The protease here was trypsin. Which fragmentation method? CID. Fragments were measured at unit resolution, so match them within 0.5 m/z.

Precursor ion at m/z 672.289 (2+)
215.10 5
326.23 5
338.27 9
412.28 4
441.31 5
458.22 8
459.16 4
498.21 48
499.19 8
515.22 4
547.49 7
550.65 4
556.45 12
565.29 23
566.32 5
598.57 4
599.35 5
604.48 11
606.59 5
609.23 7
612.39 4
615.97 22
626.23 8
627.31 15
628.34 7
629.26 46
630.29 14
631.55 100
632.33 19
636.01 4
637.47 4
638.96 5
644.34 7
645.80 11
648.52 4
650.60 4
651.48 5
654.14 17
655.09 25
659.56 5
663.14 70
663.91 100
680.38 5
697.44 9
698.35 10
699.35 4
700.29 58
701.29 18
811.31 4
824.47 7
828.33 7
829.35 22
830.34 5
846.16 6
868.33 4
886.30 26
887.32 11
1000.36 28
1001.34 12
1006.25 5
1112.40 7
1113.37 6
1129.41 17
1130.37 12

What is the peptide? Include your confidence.
LTENGEAMC[+57.0215]YR 99%

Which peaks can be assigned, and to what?
215.10,b2
326.23,b3-H2O
338.27,y2
441.31,b4-NH3
458.22,b4
498.21,y3
499.19,y3 iso1
515.22,b5
556.45,y9-H2O++
565.29,y9++
615.97,y10++
626.23,b6-H2O
627.31,b6-NH3
628.34,b6-NH3 iso1
629.26,y4
630.29,y4 iso1
644.34,b6
663.14,p-H2O++
698.35,b7-NH3
699.35,b7-NH3 iso1
700.29,y5
701.29,y5 iso1
811.31,y6-H2O
828.33,b8-H2O
829.35,y6
830.34,y6 iso1
868.33,y7-H2O
886.30,y7
887.32,y7 iso1
1000.36,y8
1001.34,y8 iso1
1006.25,b9
1112.40,y9-NH3
1113.37,y9-NH3 iso1
1129.41,y9
1130.37,y9 iso1